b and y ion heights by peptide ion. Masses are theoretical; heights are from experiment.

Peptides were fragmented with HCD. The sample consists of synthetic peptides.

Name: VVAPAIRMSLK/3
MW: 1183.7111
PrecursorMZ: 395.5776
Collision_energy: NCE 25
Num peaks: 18
147.113 6 y1
199.144 13 b2
260.197 1 y2
270.181 1 b3
347.229 1 y3
374.231 1 y6++
409.749 1 y7++
438.271 1 b5
458.276 61 y8++
463.268 1 b9++
478.269 1 y4
493.794 100 y9++
543.329 20 y10++
551.355 1 b6
634.370 1 y5
747.455 2 y6
818.492 6 y7
915.544 5 y8

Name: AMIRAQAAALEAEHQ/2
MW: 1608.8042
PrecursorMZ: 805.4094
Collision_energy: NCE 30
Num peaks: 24
147.076 32 y1
284.135 77 y2
413.178 13 y3
442.742 7 b9++
472.270 5 b4
484.215 15 y4
499.284 10 b10++
563.805 15 b11++
613.258 11 y5
671.366 8 b6
726.342 6 y6
732.375 46 b14++
742.403 5 b7
769.891 4 y14++
797.379 21 y7
813.440 11 b8
884.477 20 b9
939.453 4 y9
997.561 20 b10
1126.604 31 b11
1138.549 4 y11
1197.641 20 b12
1326.683 100 b13
1463.742 4 b14

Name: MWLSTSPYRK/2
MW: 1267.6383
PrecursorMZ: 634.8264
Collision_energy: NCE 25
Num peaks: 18
147.113 5 y1
303.214 2 y2
318.127 100 b2
419.725 2 y7++
431.211 22 b3
466.277 1 y3
476.267 22 y8++
518.243 8 b4
561.774 2 b9++
563.330 21 y4
569.306 30 y9++
650.362 23 y5
706.323 1 b6
751.410 25 y6
838.442 82 y7
951.526 84 y8
1122.540 3 b9
1137.605 8 y9

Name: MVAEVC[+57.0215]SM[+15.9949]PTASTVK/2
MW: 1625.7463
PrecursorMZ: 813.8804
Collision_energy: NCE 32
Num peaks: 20
147.113 11 y1
231.116 88 b2
246.181 4 y2
302.153 52 b3
347.229 11 y3
431.196 50 b4
434.261 25 y4
505.298 14 y5
530.264 9 b5
549.252 9 y10++
598.786 4 y11++
606.346 4 y6
690.295 2 b6
703.398 100 y7
850.434 16 y8
937.466 40 y9
1097.497 72 y10
1196.565 32 y11
1325.608 13 y12
1396.645 24 y13

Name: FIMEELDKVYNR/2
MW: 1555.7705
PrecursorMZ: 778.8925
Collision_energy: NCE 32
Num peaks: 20
175.119 19 y1
261.160 100 b2
289.162 14 y2
392.200 12 b3
452.225 43 y3
454.253 3 y7++
518.775 11 y8++
521.243 10 b4
551.294 33 y4
583.296 19 y9++
648.816 88 y10++
650.285 8 b5
679.389 79 y5
705.358 21 y11++
794.416 56 y6
878.396 4 b7
907.500 45 y7
1036.542 51 y8
1165.585 54 y9
1296.625 90 y10

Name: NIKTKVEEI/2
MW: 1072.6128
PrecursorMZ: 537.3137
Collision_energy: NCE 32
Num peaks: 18
132.102 21 y1
228.134 22 b2
261.145 6 y2
356.229 2 b3
390.187 3 y3
407.245 3 b7++
423.750 18 y7++
471.766 13 b8++
480.292 11 y8++
489.255 2 y4
585.372 6 b5
617.350 8 y5
684.440 7 b6
718.398 38 y6
813.483 11 b7
846.493 100 y7
942.525 6 b8
959.577 4 y8

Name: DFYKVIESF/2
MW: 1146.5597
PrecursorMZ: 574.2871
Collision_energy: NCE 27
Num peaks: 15
166.086 100 y1
253.118 86 y2
263.103 27 b2
382.161 8 y3
426.166 10 b3
448.232 3 b7++
495.245 3 y4
554.261 9 b4
594.313 2 y5
653.329 30 b5
722.408 16 y6
766.413 32 b6
885.472 65 y7
895.456 38 b7
982.488 18 b8

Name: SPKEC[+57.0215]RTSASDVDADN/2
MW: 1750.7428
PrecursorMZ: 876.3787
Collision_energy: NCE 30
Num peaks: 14
133.061 9 y1
185.092 11 b2
313.187 10 b3
319.125 10 y3
552.759 11 b10++
610.272 77 b11++
659.806 44 b12++
717.320 99 b13++
752.838 63 b14++
784.336 22 y14++
810.352 100 b15++
1017.478 20 b9
1219.537 28 b11
1310.528 12 y12

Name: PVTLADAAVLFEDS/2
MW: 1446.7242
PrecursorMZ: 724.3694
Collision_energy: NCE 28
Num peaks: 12
106.050 33 y1
197.128 22 b2
221.077 55 y2
298.176 25 b3
350.119 19 y3
497.188 36 y4
597.324 21 b6
610.272 23 y5
668.361 35 b7
739.398 100 b8
838.467 93 b9
951.551 60 b10

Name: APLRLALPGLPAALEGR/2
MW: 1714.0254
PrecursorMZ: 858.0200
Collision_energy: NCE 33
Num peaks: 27
169.097 13 b2
175.119 18 y1
232.140 41 y2
282.181 5 b3
438.282 24 b4
545.304 6 y5
551.366 6 b5
585.872 5 b12++
621.390 9 b13++
622.404 12 b6
713.394 18 y7
717.433 11 y14++
735.488 30 b7
822.501 8 y16++
826.478 10 y8
883.500 6 y9
889.562 9 b9
980.552 100 y10
1002.646 37 b10
1093.636 25 y11
1164.674 27 y12
1241.773 10 b13
1277.758 38 y13
1354.857 7 b14
1483.900 31 b15
1540.921 11 b16
1546.943 4 y15